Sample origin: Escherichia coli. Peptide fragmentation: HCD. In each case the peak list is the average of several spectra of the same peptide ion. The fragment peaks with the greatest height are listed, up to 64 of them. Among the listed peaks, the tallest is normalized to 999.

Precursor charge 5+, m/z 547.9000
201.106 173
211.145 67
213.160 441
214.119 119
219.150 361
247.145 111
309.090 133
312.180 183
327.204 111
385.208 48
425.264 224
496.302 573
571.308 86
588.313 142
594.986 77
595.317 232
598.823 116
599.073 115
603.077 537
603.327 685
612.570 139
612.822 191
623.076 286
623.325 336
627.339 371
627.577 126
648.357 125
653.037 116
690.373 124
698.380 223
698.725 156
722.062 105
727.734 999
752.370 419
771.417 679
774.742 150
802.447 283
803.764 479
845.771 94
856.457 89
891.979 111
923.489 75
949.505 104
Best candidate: IVNPMSHLVRPDRPISPQAMAIHR [0.99]
Molecular formula: C119H199N39O31S2 | Calculated monoisotopic mass: 2734.4636 Da | Intensity explained: 47% | From protein: Exodeoxyribonuclease 10 (exoX, P0AEK0) | Position in protein: 29-52 | Stretches of unproven order: I1-V2, L8-S16, P17-Q18, H23-R24
Peak identities: 312.180 (y2+); 425.264 (y3+); 496.302 (y4+); 627.339 (y5+); 698.380 (y6+); 923.489 (y8+); 653.037 (y17+++); 698.725 (y18+++); 727.734 (y19+++); 771.417 (y20+++); 803.764 (y21+++); 213.160 (b2+); 327.204 (b3+); 211.145 (int(PI)); 214.119 (int(VN))